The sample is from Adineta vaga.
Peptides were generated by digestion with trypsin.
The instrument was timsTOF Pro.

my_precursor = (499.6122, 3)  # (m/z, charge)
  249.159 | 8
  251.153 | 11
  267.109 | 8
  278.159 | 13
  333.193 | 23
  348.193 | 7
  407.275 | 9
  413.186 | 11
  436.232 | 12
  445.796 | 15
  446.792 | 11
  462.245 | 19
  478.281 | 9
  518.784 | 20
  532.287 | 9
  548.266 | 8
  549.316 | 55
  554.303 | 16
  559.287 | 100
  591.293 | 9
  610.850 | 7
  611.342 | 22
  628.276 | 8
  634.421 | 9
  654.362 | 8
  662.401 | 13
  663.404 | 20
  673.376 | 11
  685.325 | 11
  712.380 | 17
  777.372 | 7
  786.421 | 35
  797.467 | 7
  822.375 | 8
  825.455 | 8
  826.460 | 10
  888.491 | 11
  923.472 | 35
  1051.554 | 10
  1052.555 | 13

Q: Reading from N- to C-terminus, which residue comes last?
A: Lysine, symbol K.

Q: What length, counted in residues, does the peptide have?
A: The peptide is 12 residues long.

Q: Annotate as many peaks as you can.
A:
333.193 y2 +WK
559.287 y4 +PE
786.421 y6 +NI
923.472 y7 +H
462.245 y7²⁺
518.784 y8²⁺ +I
554.303 y9²⁺ +A
610.850 y10²⁺ +L
825.455 b7
654.362 y5-H2O
249.159 a2
797.467 a7
251.153 int IH
348.193 int YLA
413.186 int PEW
436.232 int AIHN
478.281 int IHNI

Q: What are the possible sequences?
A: IYLAIHNIPEWK
P(correct): 99%
Close rivals: none found